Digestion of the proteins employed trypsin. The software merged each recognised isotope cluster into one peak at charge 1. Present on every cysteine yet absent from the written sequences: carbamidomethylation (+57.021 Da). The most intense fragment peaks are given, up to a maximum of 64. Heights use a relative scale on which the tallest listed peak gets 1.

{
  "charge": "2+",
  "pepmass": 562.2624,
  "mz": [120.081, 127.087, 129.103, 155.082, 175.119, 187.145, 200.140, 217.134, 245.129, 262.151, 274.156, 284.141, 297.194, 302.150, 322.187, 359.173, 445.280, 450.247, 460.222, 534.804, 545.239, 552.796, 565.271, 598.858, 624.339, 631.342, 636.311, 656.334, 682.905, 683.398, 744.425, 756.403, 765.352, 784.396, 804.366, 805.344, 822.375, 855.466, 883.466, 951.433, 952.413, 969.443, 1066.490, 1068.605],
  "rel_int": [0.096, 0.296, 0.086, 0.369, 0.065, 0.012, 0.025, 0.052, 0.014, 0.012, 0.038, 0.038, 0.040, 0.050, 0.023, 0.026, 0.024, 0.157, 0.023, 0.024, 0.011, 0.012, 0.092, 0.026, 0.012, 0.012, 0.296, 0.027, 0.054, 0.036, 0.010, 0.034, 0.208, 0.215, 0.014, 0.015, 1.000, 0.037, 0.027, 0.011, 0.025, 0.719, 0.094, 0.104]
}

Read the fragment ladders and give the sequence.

The precursor ion at m/z 562.2624 carries charge 2+, so its neutral mass is 1122.510 Da.

The y-ion series, read from the C-terminus, with a start of 19.018 (water plus a proton):
y1 175.119: +156.101 = R
y2 322.187: +147.068 = F
y3 450.247: +128.060 = Q
y4 565.271: +115.024 = D
y5 636.311: +71.040 = A
y6 765.352: +129.041 = E
y7 822.375: +57.023 = G
y8 969.443: +147.068 = F
y9 1066.490: +97.047 = P
Step from the final y ion to the whole peptide (MH+): 57.03 = G

From a start of one proton (1.007), the b ions read from the N-terminal end:
b2 155.082: +154.075 = a gap (could be G + P, in either order)
b3 302.150: +147.068 = F
b4 359.173: +57.023 = G

The matching sequence is GPFGEADQFR, which has a calculated mass of 1122.509 Da.

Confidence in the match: 99%
What each peak is: 120.08 immonium F; 127.09 a2; 155.08 b2; 175.12 y1; 217.13 internal PF-CO; 245.13 internal PF; 274.16 a3; 284.14 b3-H2O; 302.15 b3; 322.19 y2; 359.17 b4; 450.25 y3; 565.27 y4; 636.31 y5; 765.35 y6; 804.37 y7-H2O; 805.34 y7-NH3; 822.38 y7; 951.43 y8-H2O; 952.41 y8-NH3; 969.44 y8; 1066.49 y9